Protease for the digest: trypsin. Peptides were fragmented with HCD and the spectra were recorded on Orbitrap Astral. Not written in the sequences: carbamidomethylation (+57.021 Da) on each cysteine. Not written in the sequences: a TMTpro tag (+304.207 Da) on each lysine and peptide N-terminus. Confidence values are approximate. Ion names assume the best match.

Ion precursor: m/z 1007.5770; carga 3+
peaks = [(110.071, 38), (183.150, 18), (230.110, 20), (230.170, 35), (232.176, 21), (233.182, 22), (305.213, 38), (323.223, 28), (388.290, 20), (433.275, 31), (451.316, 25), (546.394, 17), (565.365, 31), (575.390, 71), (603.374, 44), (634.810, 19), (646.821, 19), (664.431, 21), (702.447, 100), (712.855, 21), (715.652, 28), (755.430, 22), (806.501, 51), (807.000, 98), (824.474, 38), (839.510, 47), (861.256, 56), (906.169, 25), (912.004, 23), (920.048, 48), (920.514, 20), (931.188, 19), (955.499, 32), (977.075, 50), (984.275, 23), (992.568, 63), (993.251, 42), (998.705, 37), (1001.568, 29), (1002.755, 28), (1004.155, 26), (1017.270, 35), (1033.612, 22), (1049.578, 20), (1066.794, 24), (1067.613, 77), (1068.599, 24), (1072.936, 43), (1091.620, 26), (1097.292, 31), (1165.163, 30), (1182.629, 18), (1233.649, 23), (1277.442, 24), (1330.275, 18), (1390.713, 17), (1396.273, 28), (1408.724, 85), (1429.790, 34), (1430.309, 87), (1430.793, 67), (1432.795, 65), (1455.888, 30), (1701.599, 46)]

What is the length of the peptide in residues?
Residue count: 18.

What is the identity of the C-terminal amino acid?
Lysine, i.e. K.

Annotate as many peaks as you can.
y1 +K (451.32); y2 +N (565.37); y3 +V (664.43); y4 +C (824.47); y5 +M (955.50); y6 +I (1068.60); y7 +N (1182.63); y9 +PE (1408.72); y13++ (1091.62); b1 +Q (433.28); b3 +GI (603.37); b4 +V (702.45); b5 +H (839.51); b7 +LD (1067.61); b9++ +LK (807.00); b11++ +PE (920.05); b12++ +N (977.08); b13++ +I (1033.61); y9-H2O (1390.71); y10-H2O++ (912.00); a3 (575.39); precursor-H2O+++ (1001.57); LK internal (546.39); Imm-H (110.07); cleaved tag (305.21)

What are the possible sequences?
1) QGIVHLDLKPENIMCVNK (prob. 99%)

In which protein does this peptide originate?
Myosin light chain kinase, smooth muscle (MYLK, Q15746), residues 1579 to 1596.